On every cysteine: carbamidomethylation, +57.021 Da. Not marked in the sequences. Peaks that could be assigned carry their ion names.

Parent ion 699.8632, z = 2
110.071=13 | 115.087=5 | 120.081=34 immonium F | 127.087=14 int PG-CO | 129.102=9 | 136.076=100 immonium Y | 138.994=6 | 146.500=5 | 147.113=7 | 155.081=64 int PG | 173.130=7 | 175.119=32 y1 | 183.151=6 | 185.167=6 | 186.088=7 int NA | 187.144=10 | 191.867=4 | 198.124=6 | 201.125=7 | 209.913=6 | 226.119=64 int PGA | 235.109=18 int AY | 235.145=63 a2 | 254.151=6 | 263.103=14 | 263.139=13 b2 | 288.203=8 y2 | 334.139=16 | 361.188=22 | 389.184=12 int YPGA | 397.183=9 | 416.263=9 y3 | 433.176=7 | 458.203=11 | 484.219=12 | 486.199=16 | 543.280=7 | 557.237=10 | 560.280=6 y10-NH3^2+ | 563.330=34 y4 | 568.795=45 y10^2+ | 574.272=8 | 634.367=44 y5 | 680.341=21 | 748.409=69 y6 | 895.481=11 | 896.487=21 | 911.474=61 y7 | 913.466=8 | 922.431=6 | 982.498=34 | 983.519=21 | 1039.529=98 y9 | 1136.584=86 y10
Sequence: VYPGAYNAFQIR
Certainty: 0.99
Molecular formula: C66H95N17O17; Calculated monoisotopic mass: 1397.7092 Da; Error: +1.9 ppm; Protein's organism: Homo sapiens; Peptide ends: one end was not made by the enzyme; Residues whose order the peaks leave open: V1-Y2, G4-A5

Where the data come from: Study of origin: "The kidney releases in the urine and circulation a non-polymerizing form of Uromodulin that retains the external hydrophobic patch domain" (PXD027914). Organism: Homo sapiens. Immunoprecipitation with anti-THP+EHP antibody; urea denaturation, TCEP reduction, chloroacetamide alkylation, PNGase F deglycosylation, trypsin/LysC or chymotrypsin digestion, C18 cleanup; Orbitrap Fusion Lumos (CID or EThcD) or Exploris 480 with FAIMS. The sample: material: urine; method: Orbitrap Exploris 480, FAIMS 3 compensation voltages, 180 min gradient. Digestion was done with trypsin. These are HCD spectra.